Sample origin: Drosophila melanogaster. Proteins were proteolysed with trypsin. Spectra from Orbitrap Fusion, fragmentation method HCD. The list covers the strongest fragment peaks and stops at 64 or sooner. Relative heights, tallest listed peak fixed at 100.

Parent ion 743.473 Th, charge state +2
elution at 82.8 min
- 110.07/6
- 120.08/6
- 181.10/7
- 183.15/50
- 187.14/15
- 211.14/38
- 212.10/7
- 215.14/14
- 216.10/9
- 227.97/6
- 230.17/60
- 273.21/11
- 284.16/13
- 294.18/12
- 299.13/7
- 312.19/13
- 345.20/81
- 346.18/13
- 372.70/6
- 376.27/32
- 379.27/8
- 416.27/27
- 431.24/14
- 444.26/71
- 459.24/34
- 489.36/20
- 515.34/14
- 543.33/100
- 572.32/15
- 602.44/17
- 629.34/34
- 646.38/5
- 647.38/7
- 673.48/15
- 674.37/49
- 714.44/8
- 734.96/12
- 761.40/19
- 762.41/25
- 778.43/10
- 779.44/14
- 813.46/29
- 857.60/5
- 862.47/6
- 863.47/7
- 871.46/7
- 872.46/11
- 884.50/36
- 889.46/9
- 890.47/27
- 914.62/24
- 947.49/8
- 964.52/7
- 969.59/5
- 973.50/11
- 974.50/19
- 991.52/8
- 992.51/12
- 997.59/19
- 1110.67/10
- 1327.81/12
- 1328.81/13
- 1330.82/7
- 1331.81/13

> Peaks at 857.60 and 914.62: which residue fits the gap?
The match is glycine (G): gap 57.02, residue mass 57.02.

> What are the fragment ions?
y1 +K[+229.1629] = 376.27; y2 +L = 489.36; y3 +L = 602.44; y4 +A = 673.48; y6 +LA = 857.60; y7 +G = 914.62; b1 +[+229.1629]-D = 345.20; b2 +N = 459.24; b3 +I = 572.32; b4 +G = 629.34; b6 +LA = 813.46; b7 +A = 884.50; b8 +L = 997.59; b9 +L = 1110.67; a2 = 431.24; a8 = 969.59; prec-NH3^2 = 734.96; tag ion = 230.17

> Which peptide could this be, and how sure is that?
[+229.1629]-DNIGLAALLK[+229.1629], 99%

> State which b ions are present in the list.
b1, b2, b3, b4, b6, b7, b8 and b9.